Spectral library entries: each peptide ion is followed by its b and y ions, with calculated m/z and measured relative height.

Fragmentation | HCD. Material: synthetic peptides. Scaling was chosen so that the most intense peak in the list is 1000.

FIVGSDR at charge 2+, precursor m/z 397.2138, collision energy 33
533.268,1000 (y5)
175.119,367 (y1)
434.199,358 (y4)
261.160,105 (b2)
646.352,73 (y6)
377.178,28 (y3)
290.146,20 (y2)

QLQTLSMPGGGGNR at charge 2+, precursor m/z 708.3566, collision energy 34
175.119,1000 (y1)
614.300,768 (y7)
832.373,692 (y9)
1046.505,353 (y11)
1174.563,319 (y12)
945.457,255 (y10)
745.341,204 (y8)
242.150,120 (b2)
370.208,94 (b3)
517.248,45 (y6)
460.226,23 (y5)
471.256,18 (b4)
956.487,17 (b9)
403.205,12 (y4)

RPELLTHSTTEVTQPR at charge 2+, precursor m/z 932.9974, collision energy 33
175.119,1000 (y1)
1265.648,904 (b11)
633.328,902 (b11(2+))
1708.886,858 (y15)
600.346,854 (y5)
1593.823,721 (b14)
272.172,676 (y2)
1256.623,644 (y11)
254.161,606 (b2)
1155.575,523 (y10)
1482.791,485 (y13)
383.204,477 (b3)
682.862,425 (b12(2+))
741.899,385 (y13(2+))
1018.516,376 (y9)
931.484,339 (y8)
854.947,298 (y15(2+))
1611.834,297 (y14)
1465.765,287 (b13)
797.415,277 (b14(2+))
1369.707,259 (y12)
830.437,248 (y7)
609.372,232 (b5)
400.230,218 (y3)
1364.717,212 (b12)
710.420,194 (b6)
578.291,185 (y10(2+))
847.478,176 (b7)

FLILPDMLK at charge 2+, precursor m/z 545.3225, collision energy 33
603.317,1000 (y5)
261.160,616 (b2)
829.485,560 (y7)
716.401,403 (y6)
391.237,175 (y3)
374.244,103 (b3)
147.113,90 (y1)
260.197,78 (y2)
942.569,58 (y8)
506.264,54 (y4)
302.162,37 (y5(2+))

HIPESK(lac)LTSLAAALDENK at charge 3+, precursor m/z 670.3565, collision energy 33
831.421,1000 (y8)
831.433,1000 (y15(2+))
760.384,968 (y7)
251.150,883 (b2)
764.394,876 (b6)
689.346,650 (y6)
618.309,506 (y5)
505.225,448 (y4)
877.478,432 (b7)
261.156,407 (y2)
1031.537,363 (y10)
944.505,297 (y9)
439.243,279 (b7(2+))
1065.557,277 (b9)
382.701,270 (b6(2+))
1132.584,238 (y11)
489.766,206 (b8(2+))
390.198,195 (y3)
147.113,181 (y1)
978.525,124 (b8)
477.246,117 (b4)
1178.642,68 (b10)
625.343,62 (b11(2+))
533.282,59 (b9(2+))
589.824,40 (b10(2+))
1245.668,39 (y12)
1249.679,36 (b11)
516.272,34 (y10(2+))

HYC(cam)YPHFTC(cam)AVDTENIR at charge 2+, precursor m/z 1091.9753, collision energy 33
1559.727,1000 (y13)
632.336,579 (y5)
175.119,459 (y1)
301.130,391 (b2)
1325.615,364 (y11)
1178.547,294 (y10)
780.367,206 (y13(2+))
941.914,183 (y15(2+))
624.224,177 (b4)
461.160,173 (b3)
1722.790,158 (y14)
1462.674,151 (y12)
1882.821,150 (y15)
1023.446,138 (y16(2+))
1077.499,126 (y9)
288.203,103 (y2)
731.841,94 (y12(2+))
402.246,93 (y3)
531.289,70 (y4)
858.335,63 (b6)

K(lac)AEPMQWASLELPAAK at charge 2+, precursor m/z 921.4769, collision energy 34
386.240,1000 (y4)
401.203,855 (b3)
272.160,623 (b2)
899.520,240 (y9)
218.150,231 (y2)
1085.599,230 (y10)
828.483,200 (y8)
499.324,172 (y5)
147.113,170 (y1)
943.434,106 (b7)
1441.751,90 (y13)
289.187,70 (y3)
741.451,69 (y7)
1213.658,38 (y11)
757.355,35 (b6)

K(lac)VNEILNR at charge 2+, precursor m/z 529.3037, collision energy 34
758.416,1000 (y6)
857.484,256 (y7)
515.330,153 (y4)
175.119,138 (y1)
402.246,130 (y3)
644.373,115 (y5)
300.192,99 (b2)
289.162,71 (y2)
414.235,46 (b3)
543.277,37 (b4)
385.226,26 (b6(2+))

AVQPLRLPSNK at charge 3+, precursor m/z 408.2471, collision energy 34
462.785,1000 (y8(2+))
147.113,752 (y1)
445.241,743 (y4)
171.113,644 (b2)
924.562,531 (y8)
261.156,472 (y2)
827.510,407 (y7)
348.188,281 (y3)
714.426,183 (y6)
558.325,141 (y5)
357.716,75 (y6(2+))
299.171,71 (b3)
223.124,60 (y4(2+))
665.409,54 (b6)

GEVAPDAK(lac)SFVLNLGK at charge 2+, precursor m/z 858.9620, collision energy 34
286.140,1000 (b3)
187.071,835 (b2)
1360.747,539 (y12)
877.514,478 (y8)
680.877,299 (y12(2+))
431.261,280 (y4)
204.134,276 (y2)
544.345,261 (y5)
1077.630,201 (y9)
643.414,195 (y6)
317.218,191 (y3)
1263.694,187 (y11)
790.482,182 (y7)
1148.667,182 (y10)
357.177,121 (b4)
147.113,62 (y1)
1431.784,52 (y13)
716.396,52 (y13(2+))
454.230,17 (b5)
539.319,17 (y9(2+))

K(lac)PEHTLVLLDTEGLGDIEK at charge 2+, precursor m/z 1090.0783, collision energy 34
701.377,1000 (y13(2+))
561.288,737 (y5)
877.478,665 (b7)
731.393,632 (y7)
427.219,527 (b3)
564.278,469 (b4)
276.155,449 (y2)
990.562,442 (b8)
1302.679,411 (y12)
147.113,403 (y1)
961.484,370 (y9)
665.325,338 (b5)
389.239,334 (y3)
778.409,312 (b6)
298.176,311 (b2)
1189.595,302 (y11)
1076.511,301 (y10)
504.266,232 (y4)
1218.673,207 (b10)
1401.747,204 (y13)
860.436,177 (y8)
1514.831,155 (y14)
674.372,120 (y6)
1103.646,101 (b9)
1752.938,86 (y16)
1505.785,86 (b13)

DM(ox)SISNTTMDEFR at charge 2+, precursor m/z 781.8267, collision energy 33
1100.468,1000 (y9)
263.070,414 (b2)
1300.584,346 (y11)
350.102,288 (b3)
1013.436,212 (y8)
175.119,203 (y1)
798.345,198 (y6)
899.393,181 (y7)
451.230,173 (y3)
1213.552,161 (y10)
322.187,157 (y2)
697.297,86 (y5)
566.257,69 (y4)
997.396,23 (b9)
463.186,19 (b4)
550.218,17 (b5)